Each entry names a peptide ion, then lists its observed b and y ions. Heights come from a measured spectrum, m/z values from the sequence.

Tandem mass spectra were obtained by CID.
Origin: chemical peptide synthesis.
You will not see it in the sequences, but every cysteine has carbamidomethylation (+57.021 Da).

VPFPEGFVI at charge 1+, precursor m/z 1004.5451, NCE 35
344.197 | 1 "b3"
441.250 | 1 "b4"
570.292 | 11 "b5"
627.314 | 7 "b6"
661.356 | 93 "y6"
774.382 | 72 "b7"
808.424 | 39 "y7"
873.451 | 100 "b8"
905.477 | 20 "y8"

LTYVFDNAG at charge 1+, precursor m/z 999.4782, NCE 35
378.202 | 2 "b3"
477.271 | 5 "b4"
523.215 | 14 "y5"
622.283 | 12 "y6"
624.339 | 8 "b5"
739.366 | 18 "b6"
785.346 | 16 "y7"
853.409 | 18 "b7"
886.394 | 3 "y8"
924.446 | 100 "b8"

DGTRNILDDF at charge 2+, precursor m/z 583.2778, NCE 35
166.086 | 6 "y1"
281.113 | 29 "y2"
329.169 | 2 "b6^2"
385.711 | 10 "b7^2"
396.140 | 24 "y3"
430.204 | 22 "b4"
443.225 | 10 "b8^2"
497.254 | 5 "y8^2"
500.738 | 92 "b9^2"
509.224 | 38 "y4"
525.764 | 8 "y9^2"
544.247 | 4 "b5"
622.308 | 4 "y5"
657.331 | 58 "b6"
736.351 | 25 "y6"
770.416 | 100 "b7"
885.442 | 56 "b8"
892.452 | 2 "y7"
1000.469 | 50 "b9"

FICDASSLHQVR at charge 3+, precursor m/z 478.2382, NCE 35
261.160 | 8 "b2"
402.246 | 1 "y3"
413.730 | 2 "y7^2"
421.190 | 3 "b3"
449.249 | 6 "y8^2"
506.762 | 8 "y9^2"
539.305 | 2 "y4"
586.777 | 100 "y10^2"
643.320 | 7 "y11^2"

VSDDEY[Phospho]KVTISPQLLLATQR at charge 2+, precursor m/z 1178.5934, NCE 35
404.225 | 1 "y3"
475.262 | 4 "y4"
588.346 | 3 "y5"
701.430 | 6 "y6"
771.840 | 4 "b13^2"
789.234 | 4 "b6"
814.515 | 2 "y7"
905.995 | 5 "y15^2"
917.329 | 8 "b7"
942.573 | 1 "y8"
970.516 | 6 "y16^2"
1016.397 | 21 "b8"
1027.508 | 2 "b18^2"
1028.030 | 9 "y17^2"
1039.626 | 38 "y9"
1085.543 | 5 "y18^2"
1117.445 | 9 "b9"
1126.658 | 100 "y10"
1230.529 | 30 "b10"
1239.742 | 11 "y11"
1317.561 | 11 "b11"
1340.790 | 36 "y12"
1439.858 | 13 "y13"
1542.672 | 2 "b13"
1567.953 | 6 "y14"
1655.756 | 1 "b14"
1768.840 | 1 "b15"
1881.925 | 2 "b16"
1952.962 | 2 "b17"

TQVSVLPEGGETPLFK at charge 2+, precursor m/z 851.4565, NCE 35
329.182 | 3 "b3"
504.318 | 7 "y4"
515.282 | 5 "b5"
537.777 | 2 "y10^2"
594.319 | 2 "y11^2"
605.366 | 4 "y5"
628.366 | 17 "b6"
736.903 | 9 "y14^2"
791.430 | 3 "y7"
977.494 | 2 "y9"
1074.547 | 100 "y10"
1097.547 | 3 "b11"
1187.631 | 28 "y11"
1198.595 | 5 "b12"
1286.699 | 3 "y12"
1373.731 | 8 "y13"
1408.732 | 1 "b14"
1472.800 | 3 "y14"
1555.800 | 2 "b15"

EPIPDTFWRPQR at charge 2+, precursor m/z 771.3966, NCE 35
400.230 | 6 "y3"
495.767 | 33 "y7^2"
552.266 | 1 "b5"
553.281 | 1 "y8^2"
571.785 | 2 "b9^2"
601.807 | 14 "y9^2"
658.349 | 4 "y10^2"
684.341 | 2 "b11^2"
706.875 | 100 "y11^2"
742.411 | 3 "y5"
990.527 | 8 "y7"
1142.563 | 2 "b9"
1202.607 | 3 "y9"
1367.674 | 1 "b11"
1412.743 | 1 "y11"

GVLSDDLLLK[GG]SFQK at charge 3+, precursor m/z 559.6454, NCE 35
270.181 | 2 "b3"
509.272 | 1 "y4"
660.862 | 4 "y10^2"
704.378 | 12 "y11^2"
760.920 | 100 "y12^2"

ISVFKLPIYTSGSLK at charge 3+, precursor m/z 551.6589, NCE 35
201.123 | 9 "b2"
296.669 | 2 "y6^2"
378.200 | 8 "y7^2"
393.250 | 6 "b7^2"
404.250 | 3 "y4"
449.792 | 5 "b8^2"
483.269 | 5 "y9^2"
491.282 | 6 "y5"
531.323 | 6 "b9^2"
539.811 | 7 "y10^2"
575.355 | 1 "b5"
581.847 | 2 "b10^2"
592.330 | 11 "y6"
603.858 | 5 "y11^2"
677.392 | 39 "y12^2"
688.439 | 3 "b6"
726.927 | 100 "y13^2"
755.393 | 16 "y7"
770.443 | 49 "y14^2"
785.492 | 1 "b7"
868.477 | 1 "y8"
898.576 | 6 "b8"
965.530 | 2 "y9"
1061.639 | 1 "b9"

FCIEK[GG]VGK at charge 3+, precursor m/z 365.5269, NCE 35
147.113 | 12 "y1"
204.134 | 89 "y2"
273.174 | 24 "y4^2"
303.203 | 82 "y3"
308.106 | 65 "b2"
337.695 | 18 "y5^2"
394.237 | 100 "y6^2"
396.689 | 44 "b5^2"
421.190 | 24 "b3"
446.223 | 17 "b6^2"
474.253 | 27 "y7^2"
474.734 | 18 "b7^2"
545.341 | 20 "y4"
550.233 | 34 "b4"
674.383 | 9 "y5"
792.371 | 5 "b5"

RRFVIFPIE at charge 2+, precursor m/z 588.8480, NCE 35
261.145 | 11 "y2"
280.177 | 3 "b4^2"
313.210 | 10 "b2"
336.719 | 7 "b5^2"
358.197 | 51 "y3"
410.253 | 39 "b6^2"
458.779 | 69 "b7^2"
460.278 | 10 "b3"
505.266 | 31 "y4"
510.797 | 10 "y8^2"
515.321 | 100 "b8^2"
559.346 | 10 "b4"
672.430 | 14 "b5"
819.499 | 23 "b6"
864.487 | 3 "y7"
916.552 | 4 "b7"
1020.588 | 4 "y8"
1029.636 | 4 "b8"